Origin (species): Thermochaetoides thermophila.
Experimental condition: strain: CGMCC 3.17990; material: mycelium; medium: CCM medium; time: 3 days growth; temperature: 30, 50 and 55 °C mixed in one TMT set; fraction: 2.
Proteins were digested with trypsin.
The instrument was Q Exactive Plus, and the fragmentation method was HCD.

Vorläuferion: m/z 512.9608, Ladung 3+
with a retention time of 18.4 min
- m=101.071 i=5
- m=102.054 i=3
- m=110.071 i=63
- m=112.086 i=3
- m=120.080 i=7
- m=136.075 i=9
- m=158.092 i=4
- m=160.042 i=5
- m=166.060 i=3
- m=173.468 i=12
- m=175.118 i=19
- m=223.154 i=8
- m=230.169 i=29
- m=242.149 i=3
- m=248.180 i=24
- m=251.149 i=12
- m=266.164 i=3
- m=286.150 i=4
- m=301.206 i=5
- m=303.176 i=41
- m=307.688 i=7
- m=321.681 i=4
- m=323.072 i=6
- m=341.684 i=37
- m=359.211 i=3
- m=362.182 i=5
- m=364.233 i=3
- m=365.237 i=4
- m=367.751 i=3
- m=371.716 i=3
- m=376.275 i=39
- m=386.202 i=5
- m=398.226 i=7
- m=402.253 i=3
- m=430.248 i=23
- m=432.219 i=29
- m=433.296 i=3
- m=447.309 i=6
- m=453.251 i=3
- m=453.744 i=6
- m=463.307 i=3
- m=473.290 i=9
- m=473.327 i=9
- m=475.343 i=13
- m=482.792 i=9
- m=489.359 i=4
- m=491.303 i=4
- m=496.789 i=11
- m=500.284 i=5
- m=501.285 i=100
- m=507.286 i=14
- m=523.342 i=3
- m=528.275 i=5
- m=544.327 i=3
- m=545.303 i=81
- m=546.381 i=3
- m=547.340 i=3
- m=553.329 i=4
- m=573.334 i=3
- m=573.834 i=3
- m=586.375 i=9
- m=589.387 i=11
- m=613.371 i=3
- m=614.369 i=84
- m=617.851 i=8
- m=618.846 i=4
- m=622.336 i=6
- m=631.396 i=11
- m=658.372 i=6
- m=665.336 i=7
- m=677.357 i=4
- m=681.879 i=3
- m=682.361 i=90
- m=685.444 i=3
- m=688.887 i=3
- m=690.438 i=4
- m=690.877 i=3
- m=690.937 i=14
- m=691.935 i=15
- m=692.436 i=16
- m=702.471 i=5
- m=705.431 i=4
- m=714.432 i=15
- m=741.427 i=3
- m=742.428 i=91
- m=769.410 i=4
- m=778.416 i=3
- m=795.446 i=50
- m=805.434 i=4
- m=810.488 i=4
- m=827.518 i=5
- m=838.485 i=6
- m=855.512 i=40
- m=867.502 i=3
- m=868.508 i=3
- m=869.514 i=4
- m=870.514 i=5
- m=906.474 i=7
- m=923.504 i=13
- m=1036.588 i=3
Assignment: [+229.1629]-AEALQLHLEQR [99%]
Modifications: a TMT 6/10/11-plex tag on the N-terminus
Cleavages seen: 10 of 10
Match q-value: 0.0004
Source protein: ATP-dependent RNA helicase (CTHT_0030850, G0S463)
Protein positions: 637-647
Protein's organism: Chaetomium thermophilum
Measured neutral mass: 1535.861 Da
Order not fixed by the main ion series: none
Fragment ions:
b3 501.285
b5 742.428
y5 682.361
b4 614.369
y4 545.303
imm(H) 110.071
y6 795.446
y2 303.176
b6 855.512
y5++ 341.684
whole tag 230.169
y3 432.219
b2 430.248
y1 175.118
a5 714.432
precursor-NH3+++ 507.286
y7 923.504
int(LH) 251.149
b7++ 496.789
a3 473.290
a4 586.375
int(LH-CO) 223.154
b9++ 617.851
y7-NH3 906.474
y5-NH3 665.336
y6++ 398.226
y7-NH3++ 453.744
b6-NH3 838.485
a6 827.518
imm(Q) 101.071
b1 301.206
y4-NH3 528.275
b8++ 553.329
y2-NH3 286.150
y1-NH3 158.092
imm(E) 102.054
y7-H2O++ 453.251
int(LHL) 364.233
y6-NH3 778.416
imm(R-NH3) 112.086
a2 402.253
int(LQ) 242.149
b8-H2O++ 544.327
y8 1036.588
b10++ 681.879